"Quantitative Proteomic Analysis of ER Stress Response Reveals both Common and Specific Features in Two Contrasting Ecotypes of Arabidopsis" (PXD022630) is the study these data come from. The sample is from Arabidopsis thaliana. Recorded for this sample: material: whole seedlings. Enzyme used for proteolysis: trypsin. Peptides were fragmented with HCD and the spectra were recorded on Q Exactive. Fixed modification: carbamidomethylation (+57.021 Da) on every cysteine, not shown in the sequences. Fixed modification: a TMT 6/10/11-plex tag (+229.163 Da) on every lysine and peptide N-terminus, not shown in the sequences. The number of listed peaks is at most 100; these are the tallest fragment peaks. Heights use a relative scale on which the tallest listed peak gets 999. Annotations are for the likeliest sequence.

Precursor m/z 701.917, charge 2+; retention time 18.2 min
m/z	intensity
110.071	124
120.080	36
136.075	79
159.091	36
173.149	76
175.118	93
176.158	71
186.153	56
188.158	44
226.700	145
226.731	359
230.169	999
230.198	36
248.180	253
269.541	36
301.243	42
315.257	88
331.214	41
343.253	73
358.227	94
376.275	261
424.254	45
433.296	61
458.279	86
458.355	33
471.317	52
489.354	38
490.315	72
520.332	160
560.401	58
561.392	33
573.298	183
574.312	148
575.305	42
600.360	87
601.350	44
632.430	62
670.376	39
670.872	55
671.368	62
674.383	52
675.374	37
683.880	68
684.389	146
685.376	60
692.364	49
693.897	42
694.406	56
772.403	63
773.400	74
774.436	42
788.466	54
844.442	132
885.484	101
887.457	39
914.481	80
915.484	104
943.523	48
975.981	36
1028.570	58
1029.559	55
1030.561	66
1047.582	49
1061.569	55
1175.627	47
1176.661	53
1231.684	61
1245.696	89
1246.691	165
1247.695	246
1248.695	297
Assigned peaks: 230.169 -> tag ion; 315.257 -> a1; 343.253 -> b1; 376.275 -> y1; 458.279 -> b2; 489.354 -> y2; 560.401 -> y3; 573.298 -> b3; 772.403 -> b5; 914.481 -> b7
Best match: IDDQAAAIK
Confidence in the match: very likely, 90%
PTMs: only the fixed ones
Elemental formula: C56[13C]8H109N13[15N]2O19
Calculated mass: 1401.8233 Da
Explained intensity: 28%
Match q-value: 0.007